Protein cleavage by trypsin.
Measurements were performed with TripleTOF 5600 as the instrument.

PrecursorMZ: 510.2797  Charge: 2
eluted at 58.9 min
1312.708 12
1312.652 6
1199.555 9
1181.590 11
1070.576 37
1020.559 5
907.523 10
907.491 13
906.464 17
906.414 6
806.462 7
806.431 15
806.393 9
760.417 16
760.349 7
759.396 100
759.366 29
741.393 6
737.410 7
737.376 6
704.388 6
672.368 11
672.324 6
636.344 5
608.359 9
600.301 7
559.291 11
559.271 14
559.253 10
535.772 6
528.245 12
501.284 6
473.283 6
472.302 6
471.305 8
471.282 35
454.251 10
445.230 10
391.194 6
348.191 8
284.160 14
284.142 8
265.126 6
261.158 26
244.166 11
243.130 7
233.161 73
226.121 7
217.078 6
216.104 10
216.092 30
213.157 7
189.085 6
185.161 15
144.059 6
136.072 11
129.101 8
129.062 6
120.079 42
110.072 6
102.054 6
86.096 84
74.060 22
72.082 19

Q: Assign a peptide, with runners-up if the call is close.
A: LFSLNSNPK
Confidence: confident, 99%

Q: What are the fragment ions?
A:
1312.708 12 unknown
1312.652 6 unknown
1199.555 9 unknown
1181.590 11 unknown
1070.576 37 unknown
1020.559 5 unknown
907.523 10 unknown
907.491 13 unknown
906.464 17 y8
906.414 6 unknown
806.462 7 unknown
806.431 15 unknown
806.393 9 unknown
760.417 16 unknown
760.349 7 unknown
759.396 100 y7
759.366 29 b7-NH3
741.393 6 y7-H2O
737.410 7 unknown
737.376 6 unknown
704.388 6 unknown
672.368 11 y6
672.324 6 unknown
636.344 5 unknown
608.359 9 unknown
600.301 7 unknown
559.291 11 y5
559.271 14 unknown
559.253 10 unknown
535.772 6 unknown
528.245 12 unknown
501.284 6 unknown
473.283 6 unknown
472.302 6 unknown
471.305 8 unknown
471.282 35 unknown
454.251 10 unknown
445.230 10 y4
391.194 6 unknown
348.191 8 b3
284.160 14 unknown
284.142 8 unknown
265.126 6 unknown
261.158 26 b2
244.166 11 y2
243.130 7 unknown
233.161 73 a2
226.121 7 unknown
217.078 6 unknown
216.104 10 unknown
216.092 30 unknown
213.157 7 unknown
189.085 6 unknown
185.161 15 unknown
144.059 6 unknown
136.072 11 unknown
129.101 8 y1-H2O
129.062 6 unknown
120.079 42 imm. F
110.072 6 unknown
102.054 6 unknown
86.096 84 imm. L/I
74.060 22 unknown
72.082 19 unknown

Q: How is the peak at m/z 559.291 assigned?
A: The ion observed at m/z 559.291 is y5. It represents the last 5 residues (NSNPK), charge 1+.

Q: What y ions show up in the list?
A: y2, y4, y5, y6, y7 and y8.

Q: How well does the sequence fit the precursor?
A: Since the calculated m/z is 510.2796, the error works out to +0.1 ppm.